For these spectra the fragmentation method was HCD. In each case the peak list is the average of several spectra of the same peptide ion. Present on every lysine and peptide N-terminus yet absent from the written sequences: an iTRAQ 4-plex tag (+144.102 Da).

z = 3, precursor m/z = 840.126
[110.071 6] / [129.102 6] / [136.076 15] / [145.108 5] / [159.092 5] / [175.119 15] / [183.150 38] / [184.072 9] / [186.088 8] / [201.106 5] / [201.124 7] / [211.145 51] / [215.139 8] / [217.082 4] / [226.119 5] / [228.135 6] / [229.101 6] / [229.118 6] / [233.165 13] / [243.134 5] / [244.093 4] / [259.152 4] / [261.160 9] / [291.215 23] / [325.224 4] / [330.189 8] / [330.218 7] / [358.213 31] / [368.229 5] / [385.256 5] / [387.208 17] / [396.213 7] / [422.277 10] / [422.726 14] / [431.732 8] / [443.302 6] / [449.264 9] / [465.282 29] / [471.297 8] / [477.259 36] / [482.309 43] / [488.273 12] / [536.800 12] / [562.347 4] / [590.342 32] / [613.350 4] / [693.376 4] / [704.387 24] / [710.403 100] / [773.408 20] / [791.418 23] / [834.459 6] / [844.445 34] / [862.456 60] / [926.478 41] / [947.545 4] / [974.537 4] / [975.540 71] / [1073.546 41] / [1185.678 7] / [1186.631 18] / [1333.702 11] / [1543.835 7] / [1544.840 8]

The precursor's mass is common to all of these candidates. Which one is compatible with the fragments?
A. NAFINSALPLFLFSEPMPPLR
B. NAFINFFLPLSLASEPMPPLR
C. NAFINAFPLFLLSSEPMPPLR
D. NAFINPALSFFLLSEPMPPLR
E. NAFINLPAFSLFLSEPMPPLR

A, that is, NAFINSALPLFLFSEPMPPLR. b and y ions matched in the spectrum: 19 for A, 12 for B, 11 for C, 11 for D and 12 for E.

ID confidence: 99%
Annotated peaks: 145.11 (cleaved tag), 175.12 (y1), 183.15 (int. LP-CO), 201.11 (int. PM-CO), 211.15 (int. LP), 217.08 (int. SE), 228.14 (int. IN), 229.10 (int. PM), 233.17 (int. FI-CO), 259.15 (b1), 261.16 (int. FI), 330.19 (b2), 358.21 (int. PLF), 368.23 (y3-NH3), 385.26 (y3), 449.26 (a3), 465.28 (y4-NH3), 471.30 (int. LPLF), 477.26 (b3), 482.31 (y4), 562.35 (a4), 590.34 (b4), 613.35 (y5), 693.38 (y6-NH3), 704.39 (b5), 710.40 (y6), 773.41 (b6-H2O), 791.42 (b6), 834.46 (precursor-NH3 3+), 844.45 (b7-H2O), 862.46 (b7), 926.48 (y8), 947.55 (a8), 975.54 (b8), 1073.55 (y9), 1185.68 (b10), 1186.63 (y10), 1333.70 (y11), 1543.84 (y13), 1544.84 (y13 13C)